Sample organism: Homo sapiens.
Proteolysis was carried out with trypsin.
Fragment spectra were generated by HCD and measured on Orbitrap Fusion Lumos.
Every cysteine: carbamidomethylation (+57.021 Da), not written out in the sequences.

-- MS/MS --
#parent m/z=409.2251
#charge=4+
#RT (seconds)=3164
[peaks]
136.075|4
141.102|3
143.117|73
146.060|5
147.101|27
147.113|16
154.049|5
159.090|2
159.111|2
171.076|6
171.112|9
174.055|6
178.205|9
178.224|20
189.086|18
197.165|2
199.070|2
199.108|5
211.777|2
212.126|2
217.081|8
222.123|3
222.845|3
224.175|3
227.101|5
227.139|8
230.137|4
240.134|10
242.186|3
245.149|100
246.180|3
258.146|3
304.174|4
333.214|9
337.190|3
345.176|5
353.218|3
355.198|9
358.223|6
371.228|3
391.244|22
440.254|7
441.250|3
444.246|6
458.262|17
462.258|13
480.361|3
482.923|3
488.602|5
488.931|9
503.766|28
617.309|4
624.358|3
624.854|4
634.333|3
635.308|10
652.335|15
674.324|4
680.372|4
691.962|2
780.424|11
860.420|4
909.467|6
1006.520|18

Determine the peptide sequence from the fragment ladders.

Precursor (4+) at m/z 409.2251: neutral mass 1632.871 Da.

y fragments, read from the C-terminus, starting with one water and one proton (19.018):
y1 147.113: +128.095 = K
y2 246.180: +99.067 = V
y3 333.214: +87.034 = S
y4 462.258: +129.044 = E
y5 652.335: +190.077 = W(+3.99)
y6 780.424: +128.089 = K
y7 909.467: +129.043 = E
y8 1006.520: +97.053 = P
Beyond the last y ion, up to the whole peptide (MH+): 627.36 = a gap of unknown composition

b ladder, read from the N-terminal end, beginning with a proton (1.007):
b2 171.112: +170.105 = a gap that fits A + V, or G + L/I (order open)
b3 258.146: +87.034 = S

Given the precursor mass, the b ion at 258.146 and the y ion at 1006.520 break bonds that are 370.22 apart: a gap of unknown composition

Together the steps give (170.105 Da)S(370.22 Da)PEKW(kyn)ESVK, with each open stretch written as its mass.

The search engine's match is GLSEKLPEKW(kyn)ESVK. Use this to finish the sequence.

The gap of 170.105 is GL, calculated 170.106.
The gap of 370.22 is EKL, calculated 370.222.
The peptide's calculated mass is 1632.872 Da.

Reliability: 0.90
Peaks accounted for:
147.113 → y1 +K
246.180 → y2 +V
333.214 → y3 +S
462.258 → y4 +E
652.335 → y5 +W(kyn)
780.424 → y6 +K
909.467 → y7 +E
1006.520 → y8 +P
503.766 → y8++
624.358 → y10++ +KL
488.602 → y12+++ +SE
171.112 → b2 +GL
258.146 → b3 +S
444.246 → y4-H2O
635.308 → y5-NH3
680.372 → y11-NH3++
240.134 → b3-H2O
143.117 → a2
337.190 → internal PEK-H2O
345.176 → internal SEK
353.218 → internal EKL-H2O
355.198 → internal PEK
371.228 → internal EKL
458.262 → internal LSEK
159.090 → imm(W)
624.854 → y10++ M+1